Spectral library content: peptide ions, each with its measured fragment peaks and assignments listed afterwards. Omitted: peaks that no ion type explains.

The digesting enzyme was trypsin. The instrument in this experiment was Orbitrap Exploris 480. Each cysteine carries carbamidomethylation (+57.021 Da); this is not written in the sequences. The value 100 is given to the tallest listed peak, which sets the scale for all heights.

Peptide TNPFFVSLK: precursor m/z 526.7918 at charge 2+
120.081	18	imm F
129.102	17	y1-H2O
130.086	6	y1-NH3
147.113	12	y1
198.087	8	b2-H2O
199.071	9	b2-NH3
216.098	20	b2
260.197	5	y2
347.229	18	y3
392.197	22	internal PFF
446.297	12	y4
578.296	8	internal PFFVS
593.366	33	y5
740.434	35	y6
837.486	100	y7
Confidence: very strong, 99%

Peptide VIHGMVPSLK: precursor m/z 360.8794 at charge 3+
110.071	38	imm H
129.102	62	y1-H2O
130.086	28	y1-NH3
147.113	57	y1
185.165	7	a2
260.197	27	y2
280.165	13	internal PSL-H2O
298.176	6	internal PSL
308.172	6	internal IHG
326.128	12	internal HGM
347.229	41	y3
350.219	12	b3
407.240	45	b4
425.195	17	internal HGMV
426.270	9	y4-H2O
439.212	9	internal IHGM
444.281	100	y4
510.285	64	a5
538.280	36	b5
731.412	13	y7
868.470	17	y8
Confidence: very strong, 99%